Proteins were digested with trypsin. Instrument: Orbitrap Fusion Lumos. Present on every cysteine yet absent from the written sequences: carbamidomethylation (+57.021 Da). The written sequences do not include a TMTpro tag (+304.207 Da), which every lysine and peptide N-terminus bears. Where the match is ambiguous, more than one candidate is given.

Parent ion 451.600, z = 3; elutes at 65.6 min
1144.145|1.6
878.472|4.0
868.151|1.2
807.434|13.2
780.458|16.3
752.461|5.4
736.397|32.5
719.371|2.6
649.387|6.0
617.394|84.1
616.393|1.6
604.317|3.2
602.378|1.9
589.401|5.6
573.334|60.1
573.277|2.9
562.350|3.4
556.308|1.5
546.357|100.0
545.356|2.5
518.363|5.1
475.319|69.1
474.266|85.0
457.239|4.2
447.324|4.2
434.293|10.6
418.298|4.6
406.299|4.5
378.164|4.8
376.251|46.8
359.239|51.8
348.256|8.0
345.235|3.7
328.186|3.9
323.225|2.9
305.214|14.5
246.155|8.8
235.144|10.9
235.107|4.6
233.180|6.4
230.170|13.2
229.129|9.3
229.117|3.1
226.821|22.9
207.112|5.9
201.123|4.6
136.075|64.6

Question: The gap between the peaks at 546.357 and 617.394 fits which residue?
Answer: The spacing comes out at 71.037. That corresponds to alanine (A), residue mass 71.037.

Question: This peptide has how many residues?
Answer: Its length is 10 residues.

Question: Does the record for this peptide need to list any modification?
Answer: The answer is no.

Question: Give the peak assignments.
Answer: {"y2": 246.155, "y3": 359.239, "y4": 474.266, "y5": 573.334, "y6": 736.397, "y7": 807.434, "y8": 878.472, "b1": 376.251, "b2": 475.319, "b3": 546.357, "b4": 617.394, "b5": 780.458, "y2-NH3": 229.129, "y4-NH3": 457.239, "y5-NH3": 556.308, "y6-NH3": 719.371, "a1": 348.256, "a2": 447.324, "a3": 518.363, "a4": 589.401, "a5": 752.461, "int DI-CO": 201.123, "int AY-CO": 207.112, "int DI": 229.117, "int AY": 235.107, "int VDI": 328.186, "int YVD": 378.164, "imm(Y)": 136.075, "tag ion": 305.214}

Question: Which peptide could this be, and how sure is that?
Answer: {"AVAAYVDIAR": 0.99}

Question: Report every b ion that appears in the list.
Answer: b1, b2, b3, b4 and b5.

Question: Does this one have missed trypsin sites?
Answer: Missed cleavages: none.